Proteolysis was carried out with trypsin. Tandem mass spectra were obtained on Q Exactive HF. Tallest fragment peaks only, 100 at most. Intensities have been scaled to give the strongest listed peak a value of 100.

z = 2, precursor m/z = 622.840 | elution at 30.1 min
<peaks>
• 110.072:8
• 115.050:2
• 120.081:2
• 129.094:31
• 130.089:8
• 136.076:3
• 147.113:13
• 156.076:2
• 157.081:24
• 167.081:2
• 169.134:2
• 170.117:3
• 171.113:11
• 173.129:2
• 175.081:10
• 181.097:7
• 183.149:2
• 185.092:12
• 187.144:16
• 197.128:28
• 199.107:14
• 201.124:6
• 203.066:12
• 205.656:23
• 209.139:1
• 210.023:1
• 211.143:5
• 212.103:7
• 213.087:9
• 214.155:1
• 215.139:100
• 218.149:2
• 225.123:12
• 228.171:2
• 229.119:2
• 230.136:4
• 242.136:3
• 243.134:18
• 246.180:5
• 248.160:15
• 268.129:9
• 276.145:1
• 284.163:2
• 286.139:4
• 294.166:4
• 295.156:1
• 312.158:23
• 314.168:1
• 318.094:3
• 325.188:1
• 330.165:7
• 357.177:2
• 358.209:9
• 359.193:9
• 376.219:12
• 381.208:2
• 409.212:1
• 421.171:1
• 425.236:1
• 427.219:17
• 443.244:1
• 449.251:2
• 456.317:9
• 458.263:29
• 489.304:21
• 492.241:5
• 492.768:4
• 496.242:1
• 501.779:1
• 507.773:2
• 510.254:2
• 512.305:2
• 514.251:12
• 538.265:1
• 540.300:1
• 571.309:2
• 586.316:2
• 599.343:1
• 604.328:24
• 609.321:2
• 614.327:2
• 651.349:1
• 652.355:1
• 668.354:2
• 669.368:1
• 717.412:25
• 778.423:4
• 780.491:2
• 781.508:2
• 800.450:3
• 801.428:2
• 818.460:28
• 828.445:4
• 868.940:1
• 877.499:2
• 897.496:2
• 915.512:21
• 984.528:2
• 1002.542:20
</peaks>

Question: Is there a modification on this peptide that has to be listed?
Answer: No reportable modification.

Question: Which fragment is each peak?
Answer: 147.113 is y_1 +K, 248.160 is y_2 +T, 376.219 is y_3 +Q, 489.304 is y_4 +I, 604.328 is y_5 +D, 717.412 is y_6 +L, 818.460 is y_7 +T, 915.512 is y_8 +P, 458.263 is y_8²⁺, 1002.542 is y_9 +S, 501.779 is y_9²⁺, 243.134 is b_2 +EI, 330.165 is b_3 +S, 427.219 is b_4 +P, 358.209 is y_3-H2O, 359.193 is y_3-NH3, 586.316 is y_5-H2O, 800.450 is y_7-H2O, 801.428 is y_7-NH3, 897.496 is y_8-H2O, 449.251 is y_8-H2O²⁺, 984.528 is y_9-H2O, 492.768 is y_9-H2O²⁺, 225.123 is b_2-H2O, 312.158 is b_3-H2O, 409.212 is b_4-H2O, 510.254 is b_5-H2O, 215.139 is a_2, 614.327 is p-NH3²⁺, 167.081 is SP-H2O internal, 171.113 is PT-CO internal, 173.129 is IS-CO internal, 181.097 is PT-H2O internal, 185.092 is SP internal, 199.107 is PT internal, 201.124 is IS internal, 229.119 is LD internal, 268.129 is SPT-H2O internal, 286.139 is SPT internal, 357.177 is DIQ internal, 540.300 is PTLDI internal

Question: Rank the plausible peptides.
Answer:
1. EISPTLDIQTK | 0.99

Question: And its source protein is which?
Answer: Asparagine synthetase (PFDSM3638_09825, A0A5C0XQN1), residues 10 to 20.